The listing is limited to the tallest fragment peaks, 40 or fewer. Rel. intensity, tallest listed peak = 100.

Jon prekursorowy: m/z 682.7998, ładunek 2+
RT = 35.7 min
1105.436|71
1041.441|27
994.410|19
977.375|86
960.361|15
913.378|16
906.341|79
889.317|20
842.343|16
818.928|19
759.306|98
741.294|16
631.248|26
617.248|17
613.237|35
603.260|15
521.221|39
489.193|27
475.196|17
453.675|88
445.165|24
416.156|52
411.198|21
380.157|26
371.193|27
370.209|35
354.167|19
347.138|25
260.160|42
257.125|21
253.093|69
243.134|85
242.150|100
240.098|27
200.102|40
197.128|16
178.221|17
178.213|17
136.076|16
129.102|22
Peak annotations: immonium Y (136.076); int. AQ (200.102); y2-H2O (242.150); y2-NH3 (243.134); b2 (253.093); int. QQ (257.125); y2 (260.160); int. QM[Oxidation]A (347.138); y3-H2O (370.209); y3-NH3 (371.193); b6^2+ (380.157); b3 (416.156); b7-NH3^2+ (445.165); b7^2+ (453.675); int. QQM[Oxidation]A (475.196); b8^2+ (489.193); b5-H2O (613.237); b10^2+ (617.248); b5 (631.248); b6-H2O (741.294); b6 (759.306); b7-CH4SO (842.343); b7-NH3 (889.317); b7 (906.341); b8-CH4SO (913.378); b8 (977.375); b9-CH4SO (1041.441); b9 (1105.436)
Best hit: DHYSQQM[Oxidation]AQQL (confident, 99%)
Calculated monoisotopic mass: 1363.5827 Da
Cleavages seen: 8 of 10
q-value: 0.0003
From protein: Guanylate-binding protein 4 (GBP4, Q96PP9)
Protein positions: 347-357
Organism: Homo sapiens
Stretches of unproven order: D1-H2, S4-Q5

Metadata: This one is from Homo sapiens. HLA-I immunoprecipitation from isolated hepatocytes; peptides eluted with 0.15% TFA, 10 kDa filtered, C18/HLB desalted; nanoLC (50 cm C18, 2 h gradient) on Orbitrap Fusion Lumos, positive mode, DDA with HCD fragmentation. Conditions of this sample: extract: HLA-I bound peptides (immunoprecipitation). These peptides were analyzed without prior protease digestion. Fragment spectra were generated by HCD and measured on Orbitrap Fusion Lumos.